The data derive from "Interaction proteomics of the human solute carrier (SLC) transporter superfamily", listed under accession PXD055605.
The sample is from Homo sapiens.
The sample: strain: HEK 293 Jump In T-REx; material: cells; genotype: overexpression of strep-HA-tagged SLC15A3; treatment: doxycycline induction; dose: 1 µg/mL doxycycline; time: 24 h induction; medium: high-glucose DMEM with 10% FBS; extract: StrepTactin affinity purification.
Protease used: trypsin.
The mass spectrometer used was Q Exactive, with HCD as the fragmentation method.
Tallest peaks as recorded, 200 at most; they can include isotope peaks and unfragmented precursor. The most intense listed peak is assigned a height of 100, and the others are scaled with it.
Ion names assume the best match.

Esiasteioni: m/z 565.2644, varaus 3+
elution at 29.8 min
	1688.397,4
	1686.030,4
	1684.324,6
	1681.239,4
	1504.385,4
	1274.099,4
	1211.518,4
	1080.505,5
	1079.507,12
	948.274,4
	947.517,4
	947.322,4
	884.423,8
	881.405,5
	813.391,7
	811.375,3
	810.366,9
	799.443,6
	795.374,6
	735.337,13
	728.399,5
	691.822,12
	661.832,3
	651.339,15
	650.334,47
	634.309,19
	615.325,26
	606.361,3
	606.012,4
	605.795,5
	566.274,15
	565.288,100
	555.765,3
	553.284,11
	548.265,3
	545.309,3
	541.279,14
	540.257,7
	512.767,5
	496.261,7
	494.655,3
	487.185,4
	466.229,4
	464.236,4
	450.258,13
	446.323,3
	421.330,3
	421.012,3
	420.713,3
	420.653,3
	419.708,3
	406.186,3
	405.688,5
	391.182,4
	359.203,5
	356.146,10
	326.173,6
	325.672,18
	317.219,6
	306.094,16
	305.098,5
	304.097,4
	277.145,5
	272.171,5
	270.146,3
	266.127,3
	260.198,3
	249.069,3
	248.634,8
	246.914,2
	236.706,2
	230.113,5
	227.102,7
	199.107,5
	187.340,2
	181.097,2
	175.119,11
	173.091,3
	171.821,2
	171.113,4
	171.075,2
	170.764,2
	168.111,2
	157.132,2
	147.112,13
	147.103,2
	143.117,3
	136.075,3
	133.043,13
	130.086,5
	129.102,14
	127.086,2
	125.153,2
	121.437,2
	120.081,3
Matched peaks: y(1) = 175.119, y(2) = 272.171, y(3) = 359.203, y(4) = 496.261, y(4) 2+ = 248.634, y(5) = 553.284, y(5) 2+ = 277.145, y(6) = 650.334, y(6) 2+ = 325.672, y(7) = 810.366, y(7) 2+ = 405.688, y(8) = 881.405, y(10) = 1079.507, y(10) 2+ = 540.257, b(8) = 884.423, b(4)-H2O = 466.229, b(7)-H2O = 795.374, int(PTA) = 270.146, int(PEE) = 356.146, int(PEEM) = 487.185, imm C(cam) = 133.043, y(6) 2+ M+1 = 326.173, y(7) 2+ M+1 = 406.186, y(6) M+1 = 651.339, y(7) M+1 = 811.375, y(10) M+1 = 1080.505
Proposed peptides: {"KPEEMPTAC(+57.02)PGHSPR": "secure, 99%"}
Mods: carbamidomethylation on C9
Share of listed intensity explained: 34%
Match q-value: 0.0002
Source protein: SWI/SNF-related matrix-associated actin-dependent regulator of chromatin subfamily A-like protein 1 (SMARCAL1, Q9NZC9)
Species: Homo sapiens
Neutral mass: 1692.771 Da
Order not shown by the fragments: K1-M5, P6-T7